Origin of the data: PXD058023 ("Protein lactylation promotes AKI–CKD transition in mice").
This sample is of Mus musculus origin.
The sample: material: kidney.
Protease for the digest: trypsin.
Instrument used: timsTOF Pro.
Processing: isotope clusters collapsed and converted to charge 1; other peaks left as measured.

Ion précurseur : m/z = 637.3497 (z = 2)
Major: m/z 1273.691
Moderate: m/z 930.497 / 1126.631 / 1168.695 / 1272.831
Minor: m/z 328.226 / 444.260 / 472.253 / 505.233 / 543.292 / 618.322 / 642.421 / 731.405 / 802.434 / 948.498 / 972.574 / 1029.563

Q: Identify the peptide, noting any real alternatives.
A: FPVGAALLTGDGR 99%

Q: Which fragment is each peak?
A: 444.260 = a5; 472.253 = b5; 505.233 = y5; 543.292 = b6; 618.322 = y6; 731.405 = y7; 802.434 = y8; 930.497 = y10; 1029.563 = y11; 1126.631 = y12; 1273.691 = precursor

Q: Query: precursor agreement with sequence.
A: The calculated m/z is 637.3486, so the error is +1.7 ppm.

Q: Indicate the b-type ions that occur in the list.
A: b5 and b6.

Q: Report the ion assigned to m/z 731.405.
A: Peak at m/z 731.405, assigned y7: the last 7 residues (LLTGDGR), charge 1+.

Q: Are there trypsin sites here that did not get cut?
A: No site was missed.